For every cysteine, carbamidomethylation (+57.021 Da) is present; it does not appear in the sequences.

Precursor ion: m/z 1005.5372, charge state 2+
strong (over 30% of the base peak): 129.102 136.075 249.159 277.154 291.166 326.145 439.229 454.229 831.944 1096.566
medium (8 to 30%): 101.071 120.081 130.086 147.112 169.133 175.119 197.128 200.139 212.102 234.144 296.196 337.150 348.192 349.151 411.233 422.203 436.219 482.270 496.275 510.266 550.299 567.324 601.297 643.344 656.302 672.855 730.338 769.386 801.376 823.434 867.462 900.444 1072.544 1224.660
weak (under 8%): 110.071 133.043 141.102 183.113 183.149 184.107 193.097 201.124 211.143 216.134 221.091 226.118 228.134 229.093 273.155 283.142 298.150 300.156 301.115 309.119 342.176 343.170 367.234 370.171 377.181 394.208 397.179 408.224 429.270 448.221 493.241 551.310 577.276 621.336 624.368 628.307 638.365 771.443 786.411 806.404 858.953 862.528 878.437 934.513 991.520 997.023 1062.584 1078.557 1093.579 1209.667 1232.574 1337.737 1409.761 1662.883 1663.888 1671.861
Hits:
  YLAPNNLKPVVAEFYGSK (prob. 99%)
Molecular formula: C95H144N22O26
Precursor error: -1.2 ppm
Protein: Serotransferrin (TF, P02787)
Neutral mass: 2009.060 Da
Termini: one end was not made by the enzyme
Residues whose order the peaks leave open: Y1-L2, P4-N6, P9-V10
Labelled peaks: 120.081: imm(F), 129.102: y1-H2O, 130.086: y1-NH3, 136.075: imm(Y), 147.112: y1, 169.133: internal PV-CO, 184.107: internal PN-CO, 193.097: internal YG-CO, 197.128: internal PV, 200.139: internal NL-CO, 212.102: internal PN, 216.134: y2-H2O, 221.091: internal YG, 228.134: internal NL, 229.093: internal NN, 234.144: y2, 249.159: a2, 273.155: y3-H2O, 277.154: b2, 291.166: y3, 296.196: internal PVV, 300.156: internal VAE, 326.145: internal PNN, 342.176: internal NNL, 348.192: b3, 367.234: internal PVVA, 397.179: internal APNN, 436.219: y4-H2O, 439.229: internal PNNL, 454.229: y4, 496.275: internal PVVAE, 567.324: internal PNNLK, 601.297: y5, 643.344: internal PVVAEF, 656.302: b6-NH3, 730.338: y6, 769.386: b7-NH3, 786.411: b7, 801.376: y7, 823.434: y15-NH3++, 831.944: y15++, 858.953: y16-NH3++, 867.462: y16++, 900.444: y8, 997.023: precursor-NH3++, 1078.557: y10-H2O, 1096.566: y10, 1224.660: y11, 1337.737: y12, 1662.883: y15, 1663.888: y15 isotope

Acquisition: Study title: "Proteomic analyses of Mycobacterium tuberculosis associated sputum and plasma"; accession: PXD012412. The study covers Mycobacterium tuberculosis and Homo sapiens. Experimental condition: extract: FASP tryptic digest. The digestion used trypsin. Fragmentation was carried out by HCD, with Q Exactive as the instrument.